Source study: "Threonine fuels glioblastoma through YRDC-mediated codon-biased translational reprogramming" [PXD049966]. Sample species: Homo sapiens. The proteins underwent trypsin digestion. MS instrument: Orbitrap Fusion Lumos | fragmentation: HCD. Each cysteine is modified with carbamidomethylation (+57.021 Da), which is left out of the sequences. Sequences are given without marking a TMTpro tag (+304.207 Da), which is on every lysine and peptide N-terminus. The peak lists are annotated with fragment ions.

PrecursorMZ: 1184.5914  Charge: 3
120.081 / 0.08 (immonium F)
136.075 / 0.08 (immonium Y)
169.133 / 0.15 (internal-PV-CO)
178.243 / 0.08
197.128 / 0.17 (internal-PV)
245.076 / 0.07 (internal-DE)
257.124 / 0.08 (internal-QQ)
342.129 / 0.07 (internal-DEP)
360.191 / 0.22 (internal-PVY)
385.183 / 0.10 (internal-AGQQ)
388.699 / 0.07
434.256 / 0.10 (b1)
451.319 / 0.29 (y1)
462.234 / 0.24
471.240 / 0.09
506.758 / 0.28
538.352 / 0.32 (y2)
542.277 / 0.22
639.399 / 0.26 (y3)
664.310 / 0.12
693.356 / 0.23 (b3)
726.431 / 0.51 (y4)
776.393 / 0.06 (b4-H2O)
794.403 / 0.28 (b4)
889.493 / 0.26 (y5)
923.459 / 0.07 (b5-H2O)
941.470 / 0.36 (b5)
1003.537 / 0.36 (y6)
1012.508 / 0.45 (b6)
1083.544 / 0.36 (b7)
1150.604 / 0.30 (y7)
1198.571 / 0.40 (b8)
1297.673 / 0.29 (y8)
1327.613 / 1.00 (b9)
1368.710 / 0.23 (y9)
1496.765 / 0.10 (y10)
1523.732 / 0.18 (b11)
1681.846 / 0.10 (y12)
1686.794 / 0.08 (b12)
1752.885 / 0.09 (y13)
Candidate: ECVTFAADEPVYIAGQQAFFNYSTSK
P(correct): 99%
Next best: n/a
Modified residues: only the fixed ones; Formula: C149[13C]14H241N33[15N]4O49S; Monoisotopic mass: 3550.7576 Da; Precursor mass error: -1.5 ppm; Share of listed intensity explained: 88%; Bonds covered: 22 of 25; Organism: Homo sapiens